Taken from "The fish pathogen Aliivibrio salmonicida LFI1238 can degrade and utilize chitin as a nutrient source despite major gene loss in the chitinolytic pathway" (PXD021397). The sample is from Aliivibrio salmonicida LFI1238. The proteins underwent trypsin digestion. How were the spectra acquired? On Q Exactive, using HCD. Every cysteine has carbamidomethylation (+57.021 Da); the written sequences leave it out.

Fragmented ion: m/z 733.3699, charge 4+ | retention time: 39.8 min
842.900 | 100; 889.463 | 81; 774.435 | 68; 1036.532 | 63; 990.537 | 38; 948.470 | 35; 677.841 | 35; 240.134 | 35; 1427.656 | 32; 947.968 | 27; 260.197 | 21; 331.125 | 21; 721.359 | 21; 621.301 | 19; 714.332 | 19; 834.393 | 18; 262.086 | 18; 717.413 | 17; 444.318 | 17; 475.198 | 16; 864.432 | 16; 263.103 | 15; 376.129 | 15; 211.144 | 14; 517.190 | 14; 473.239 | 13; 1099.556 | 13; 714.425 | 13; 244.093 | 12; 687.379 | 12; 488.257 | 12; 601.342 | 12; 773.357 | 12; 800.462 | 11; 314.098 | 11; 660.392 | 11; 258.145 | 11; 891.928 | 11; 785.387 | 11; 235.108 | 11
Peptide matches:
1. KEPAFGRDEPNLSQDPLFDGGTDAILK: 0.99
Elemental formula: C129H200N34O44
Calculated mass: 2929.4458 Da
Mass error: +1.6 ppm
Explained intensity: 71%
Source protein: Cell division protein ZipA (zipA, B6EJQ7)
Location: 73-99
Taxon: Aliivibrio salmonicida
Precursor neutral mass: 2929.450 Da
Identified fragments:
  842.90 b_15²⁺
  889.46 y_9
  774.44 y_8
  1036.53 y_10
  948.47 b_17²⁺ iso1
  677.84 b_12²⁺
  240.13 b_2-H2O
  947.97 b_17²⁺
  260.20 y_2
  331.13 internal SQD
  721.36 b_13²⁺
  621.30 b_11²⁺
  834.39 b_15-NH3²⁺
  717.41 y_7
  444.32 y_4
  263.10 internal FD
  211.14 internal PL
  473.24 internal DPLF
  244.09 internal QD
  660.39 y_6
  258.15 b_2
  785.39 b_14²⁺
  235.11 internal FD-CO